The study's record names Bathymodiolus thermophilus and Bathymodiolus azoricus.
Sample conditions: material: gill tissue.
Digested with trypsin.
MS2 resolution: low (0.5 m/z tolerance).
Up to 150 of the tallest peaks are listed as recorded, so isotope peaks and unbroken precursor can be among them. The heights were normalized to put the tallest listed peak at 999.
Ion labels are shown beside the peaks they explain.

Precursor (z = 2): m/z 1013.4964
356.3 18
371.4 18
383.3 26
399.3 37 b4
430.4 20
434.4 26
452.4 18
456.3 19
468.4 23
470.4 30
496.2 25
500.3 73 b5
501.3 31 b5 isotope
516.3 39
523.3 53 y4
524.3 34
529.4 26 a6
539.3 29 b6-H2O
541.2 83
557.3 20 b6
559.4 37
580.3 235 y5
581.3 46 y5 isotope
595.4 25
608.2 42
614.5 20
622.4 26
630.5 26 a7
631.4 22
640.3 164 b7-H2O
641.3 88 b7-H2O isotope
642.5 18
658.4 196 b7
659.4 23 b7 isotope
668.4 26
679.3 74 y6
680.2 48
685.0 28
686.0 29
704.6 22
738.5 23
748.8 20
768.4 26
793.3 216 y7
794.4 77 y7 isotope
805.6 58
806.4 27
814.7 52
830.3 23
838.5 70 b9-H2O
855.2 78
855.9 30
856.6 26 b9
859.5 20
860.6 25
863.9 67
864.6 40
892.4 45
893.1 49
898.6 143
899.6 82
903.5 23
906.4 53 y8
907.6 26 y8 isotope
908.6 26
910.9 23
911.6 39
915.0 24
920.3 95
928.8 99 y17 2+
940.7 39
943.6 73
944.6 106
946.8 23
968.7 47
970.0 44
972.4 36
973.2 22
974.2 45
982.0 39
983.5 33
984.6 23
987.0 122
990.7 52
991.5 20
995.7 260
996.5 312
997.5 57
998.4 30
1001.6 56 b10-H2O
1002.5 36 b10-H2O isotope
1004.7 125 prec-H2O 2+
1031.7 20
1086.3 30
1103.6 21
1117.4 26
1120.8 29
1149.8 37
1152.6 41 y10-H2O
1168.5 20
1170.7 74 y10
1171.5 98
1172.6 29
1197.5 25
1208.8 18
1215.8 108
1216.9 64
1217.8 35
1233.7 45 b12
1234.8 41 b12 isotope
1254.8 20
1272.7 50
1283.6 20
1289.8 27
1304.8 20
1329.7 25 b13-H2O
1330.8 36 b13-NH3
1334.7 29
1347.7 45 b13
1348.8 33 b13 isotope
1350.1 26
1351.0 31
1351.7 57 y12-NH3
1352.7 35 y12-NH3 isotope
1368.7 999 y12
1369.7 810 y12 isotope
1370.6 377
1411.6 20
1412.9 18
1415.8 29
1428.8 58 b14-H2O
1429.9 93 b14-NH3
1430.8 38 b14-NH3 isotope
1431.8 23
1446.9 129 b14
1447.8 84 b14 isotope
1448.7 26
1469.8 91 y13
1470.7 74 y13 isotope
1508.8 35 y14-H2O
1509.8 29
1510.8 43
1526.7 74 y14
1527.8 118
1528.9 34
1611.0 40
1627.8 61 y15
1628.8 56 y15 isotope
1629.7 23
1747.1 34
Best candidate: AVEVTGTPTYTINVGNM[+15.9949]DK - 0.99
Modified residues: oxidation on M17; Formula: C86H140N22O32S; Explained intensity: 51%